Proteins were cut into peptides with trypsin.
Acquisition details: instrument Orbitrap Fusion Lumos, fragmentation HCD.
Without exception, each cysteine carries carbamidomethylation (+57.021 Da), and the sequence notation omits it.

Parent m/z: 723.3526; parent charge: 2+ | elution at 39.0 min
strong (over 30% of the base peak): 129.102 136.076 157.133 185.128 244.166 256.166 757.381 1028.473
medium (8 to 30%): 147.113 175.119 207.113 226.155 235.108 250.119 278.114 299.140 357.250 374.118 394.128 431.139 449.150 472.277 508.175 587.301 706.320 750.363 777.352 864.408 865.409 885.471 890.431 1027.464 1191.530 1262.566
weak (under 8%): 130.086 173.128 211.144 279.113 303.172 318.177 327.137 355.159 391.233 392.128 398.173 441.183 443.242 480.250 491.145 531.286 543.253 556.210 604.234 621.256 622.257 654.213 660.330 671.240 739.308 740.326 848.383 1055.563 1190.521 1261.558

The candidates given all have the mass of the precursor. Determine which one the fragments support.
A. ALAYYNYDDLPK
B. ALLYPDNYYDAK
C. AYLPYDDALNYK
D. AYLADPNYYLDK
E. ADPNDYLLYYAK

The answer is A, ALAYYNYDDLPK.

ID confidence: 0.99
Ion assignments:
mz,ion
129.102,y1-H2O
130.086,y1-NH3
136.076,imm(Y)
147.113,y1
157.133,a2
185.128,b2
207.113,internal AY-CO
211.144,internal LP
226.155,y2-H2O
235.108,internal AY
244.166,y2
250.119,internal YN-CO
256.166,b3
278.114,internal YN
357.250,y3
398.173,internal AYY
472.277,y4
587.301,y5
750.363,y6
864.408,y7
1027.464,y8
1190.521,y9
1261.558,y10